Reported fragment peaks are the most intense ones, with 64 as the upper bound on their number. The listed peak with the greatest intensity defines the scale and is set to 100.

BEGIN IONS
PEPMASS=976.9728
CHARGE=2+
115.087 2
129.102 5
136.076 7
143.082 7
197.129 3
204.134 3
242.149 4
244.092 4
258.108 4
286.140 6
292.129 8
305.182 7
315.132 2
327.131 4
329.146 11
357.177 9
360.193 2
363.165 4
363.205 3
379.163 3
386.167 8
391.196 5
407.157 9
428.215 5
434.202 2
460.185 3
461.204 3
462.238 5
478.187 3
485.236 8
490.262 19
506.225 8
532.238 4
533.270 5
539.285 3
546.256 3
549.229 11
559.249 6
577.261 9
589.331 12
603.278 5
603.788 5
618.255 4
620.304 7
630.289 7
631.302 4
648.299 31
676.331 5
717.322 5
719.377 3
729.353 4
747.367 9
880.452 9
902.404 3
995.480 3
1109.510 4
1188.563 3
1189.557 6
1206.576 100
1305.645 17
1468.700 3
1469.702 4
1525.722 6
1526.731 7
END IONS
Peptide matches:
  AAVDAGYVPNDYQVGQTGK, almost certain
PTMs: none | Calculated monoisotopic mass: 1951.9276 Da | Intensity explained: 77% | Source protein: Electron transfer flavoprotein subunit alpha (C7S16_1611, A0AAW9D5D4) | Position in protein: 230-248 | Taxon: Burkholderia thailandensis | Measured neutral mass: 1951.931 Da
Peak assignments: 204.134 (y2); 305.182 (y3); 490.262 (y5); 589.331 (y6); 880.452 (y8); 995.480 (y9); 1206.576 (y11); 603.788 (y11^2); 1305.645 (y12); 1468.700 (y13); 1525.722 (y14); 143.082 (b2); 242.149 (b3); 357.177 (b4); 428.215 (b5); 485.236 (b6); 648.299 (b7); 747.367 (b8); 129.102 (y1-18); 546.256 (y10-18^2); 1188.563 (y11-18); 1189.557 (y11-17); 630.289 (b7-18); 729.353 (b8-18); 115.087 (a2); 620.304 (a7); 719.377 (a8); 197.129 (internal VP); 244.092 (internal DAG); 286.140 (internal AVD); 292.129 (internal YQ); 327.131 (internal PND); 360.193 (internal YVP); 391.196 (internal YQV); 407.157 (internal DYQ); 506.225 (internal DYQV); 618.255 (internal PNDYQ); 717.322 (internal PNDYQV); 136.076 (immonium Y); 1469.702 (y13 13C); 1526.731 (y14 13C)

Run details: Organisms in this study: Homo sapiens and Burkholderia thailandensis. Experimental condition: extract: total lysate (input); fraction: gel band 9. The protease here was trypsin. Acquisition was done on Q Exactive.